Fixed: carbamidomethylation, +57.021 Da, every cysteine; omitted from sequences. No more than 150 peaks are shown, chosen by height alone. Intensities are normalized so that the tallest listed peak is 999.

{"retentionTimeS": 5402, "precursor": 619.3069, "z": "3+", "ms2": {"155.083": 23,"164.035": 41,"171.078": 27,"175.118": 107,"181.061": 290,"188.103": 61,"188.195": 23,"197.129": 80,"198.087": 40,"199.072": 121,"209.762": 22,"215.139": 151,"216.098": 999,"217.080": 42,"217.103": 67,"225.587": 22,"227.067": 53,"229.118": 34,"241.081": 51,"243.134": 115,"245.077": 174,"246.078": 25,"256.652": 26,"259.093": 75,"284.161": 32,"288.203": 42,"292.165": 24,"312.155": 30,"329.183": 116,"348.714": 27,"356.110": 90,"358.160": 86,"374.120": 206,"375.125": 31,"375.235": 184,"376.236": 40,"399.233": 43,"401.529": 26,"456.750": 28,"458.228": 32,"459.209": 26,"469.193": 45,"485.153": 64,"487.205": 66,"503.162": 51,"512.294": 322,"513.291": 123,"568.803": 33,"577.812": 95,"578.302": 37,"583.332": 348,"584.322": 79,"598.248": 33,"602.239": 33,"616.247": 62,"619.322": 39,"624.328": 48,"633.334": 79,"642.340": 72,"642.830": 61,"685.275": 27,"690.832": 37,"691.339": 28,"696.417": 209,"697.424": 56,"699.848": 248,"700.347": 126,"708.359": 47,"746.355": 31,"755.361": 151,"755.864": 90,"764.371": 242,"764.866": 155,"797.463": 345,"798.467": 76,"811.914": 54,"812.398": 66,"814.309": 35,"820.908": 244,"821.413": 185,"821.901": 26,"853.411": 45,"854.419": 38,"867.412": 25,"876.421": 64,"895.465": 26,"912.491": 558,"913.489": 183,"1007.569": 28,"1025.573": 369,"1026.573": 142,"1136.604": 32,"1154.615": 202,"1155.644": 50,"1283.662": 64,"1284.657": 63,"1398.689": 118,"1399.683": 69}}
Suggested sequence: SQLEDEELDTLAHSLR
Confidence in the match: 0.99
Competing matches: none
Modifications: none
Theoretical neutral mass: 1854.8959 Da
Precursor error: +1.6 ppm
Matched intensity: 87%
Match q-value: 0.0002
Source protein: Uncharacterized protein (RvY_05556-1, A0A1D1UW02)
Protein positions: 355-370
Protein's organism: Ramazzottius varieornatus
Measured neutral mass: 1854.899 Da
Order not shown by the fragments: S1-Q2
Peak annotations:
- y1, 175.118
- y2, 288.203
- y3, 375.235
- y4, 512.294
- y4(2+), 256.652
- y5, 583.332
- y5(2+), 292.165
- y6, 696.417
- y6(2+), 348.714
- y7, 797.463
- y7(2+), 399.233
- y8, 912.491
- y8(2+), 456.750
- y9, 1025.573
- y9(2+), 513.291
- y10, 1154.615
- y10(2+), 577.812
- y11, 1283.662
- y11(2+), 642.340
- y12, 1398.689
- y12(2+), 699.848
- y13(2+), 764.371
- y14(2+), 820.908
- b2, 216.098
- b3, 329.183
- b4, 458.228
- y8-NH3, 895.465
- y9-H2O, 1007.569
- y10-H2O, 1136.604
- y10-H2O(2+), 568.803
- y11-H2O(2+), 633.334
- y12-H2O(2+), 690.832
- y13-H2O(2+), 755.361
- y14-H2O(2+), 811.914
- y14-NH3(2+), 812.398
- y15-NH3(2+), 876.421
- b2-H2O, 198.087
- b2-NH3, 199.072
- b3-NH3, 312.155
- b6-NH3, 685.275
- b7-NH3, 814.309
- a2, 188.103
- internal-TL-H2O, 197.129
- internal-TL, 215.139
- internal-DT, 217.080
- internal-ED-H2O, 227.067
- internal-LD, 229.118
- internal-EE-H2O, 241.081
- internal-LE, 243.134
- internal-ED, 245.077
- internal-EE, 259.093
- internal-EDE-H2O, 356.110
- internal-LED, 358.160
- internal-EDE, 374.120
- internal-ELDT, 459.209
- internal-LEDE, 487.205
- internal-EDEE, 503.162
- b2 isotope, 217.103
- internal-ED isotope, 246.078
- internal-EDE isotope, 375.125
- y3 isotope, 376.236
- y12-H2O(2+) isotope, 691.339
- y6 isotope, 697.424
- y12(2+) isotope, 700.347
- y13-H2O(2+) isotope, 755.864
- y13(2+) isotope, 764.866
- y7 isotope, 798.467
- y14(2+) isotope, 821.413
- y8 isotope, 913.489
- y9 isotope, 1026.573
- y11 isotope, 1284.657
- y12 isotope, 1399.683

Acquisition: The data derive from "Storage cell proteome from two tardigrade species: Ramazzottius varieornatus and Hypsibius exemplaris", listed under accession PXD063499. Organisms in this study: Ramazzottius varieornatus and Hypsibius exemplaris. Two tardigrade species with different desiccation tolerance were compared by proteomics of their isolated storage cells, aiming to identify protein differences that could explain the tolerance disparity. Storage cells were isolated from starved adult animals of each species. Recorded for this sample: material: storage cells; treatment: starved 48 h. Protease used: trypsin. Acquisition details: instrument Orbitrap Exploris 480, fragmentation HCD.